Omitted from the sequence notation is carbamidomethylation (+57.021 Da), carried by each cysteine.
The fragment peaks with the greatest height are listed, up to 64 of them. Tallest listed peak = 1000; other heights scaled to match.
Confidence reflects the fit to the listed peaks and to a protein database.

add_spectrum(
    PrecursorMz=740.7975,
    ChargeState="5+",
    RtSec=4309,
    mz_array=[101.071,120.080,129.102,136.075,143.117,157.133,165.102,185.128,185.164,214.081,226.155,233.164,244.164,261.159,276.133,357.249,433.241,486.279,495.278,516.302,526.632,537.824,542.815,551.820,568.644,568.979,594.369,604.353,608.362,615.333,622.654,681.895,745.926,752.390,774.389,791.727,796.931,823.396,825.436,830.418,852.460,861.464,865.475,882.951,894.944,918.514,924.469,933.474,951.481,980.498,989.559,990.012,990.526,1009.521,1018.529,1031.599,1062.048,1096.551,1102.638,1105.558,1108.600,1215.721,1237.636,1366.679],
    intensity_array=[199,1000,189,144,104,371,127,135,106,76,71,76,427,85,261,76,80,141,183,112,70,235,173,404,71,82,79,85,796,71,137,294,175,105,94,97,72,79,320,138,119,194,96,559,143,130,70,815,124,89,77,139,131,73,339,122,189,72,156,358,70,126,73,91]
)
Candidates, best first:
* AIKGPHLANSILFQSSGLTN(+0.98)GIIEEKDIHEELPK, 0.99
Modifications: deamidation on N20
Molecular formula: C165H267N43O53
Calculated monoisotopic mass: 3698.9519 Da
Intensity explained: 80%
Cleavages seen: 23 of 33
Source protein: Guanine nucleotide-binding protein-like 3 (GNL3, Q9BVP2)
Protein's organism: Homo sapiens
Neutral mass: 3698.951 Da
Residues the ladder does not order: A1-I2, K3-H6, L7-S10, P33-K34
Peak labels:
m/z 244.164: y2
m/z 357.249: y3
m/z 615.333: y5
m/z 752.390: y6
m/z 865.475: y7
m/z 433.241: y7^2+
m/z 980.498: y8
m/z 1108.600: y9
m/z 1237.636: y10
m/z 1366.679: y11
m/z 796.931: y13^2+
m/z 825.436: y14^2+
m/z 882.951: y15^2+
m/z 933.474: y16^2+
m/z 622.654: y16^3+
m/z 990.012: y17^2+
m/z 1018.529: y18^2+
m/z 1062.048: y19^2+
m/z 1105.558: y20^2+
m/z 185.128: b2
m/z 604.353: b6
m/z 495.278: b10^2+
m/z 1102.638: b11
m/z 551.820: b11^2+
m/z 1215.721: b12
m/z 608.362: b12^2+
m/z 681.895: b13^2+
m/z 745.926: b14^2+
m/z 526.632: b15^3+
m/z 861.464: b17^2+
m/z 129.102: y1-H2O
m/z 226.155: y2-H2O
m/z 924.469: y16-H2O^2+
m/z 1009.521: y18-H2O^2+
m/z 1096.551: y20-H2O^2+
m/z 542.815: b11-H2O^2+
m/z 852.460: b17-H2O^2+
m/z 157.133: a2
m/z 233.164: internal LF-CO
m/z 261.159: internal LF
m/z 276.133: internal FQ
m/z 101.071: imm Q
m/z 120.080: imm F

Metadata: The sample originates from Homo sapiens. The peptides come from proteins digested with trypsin. Acquired with HCD fragmentation.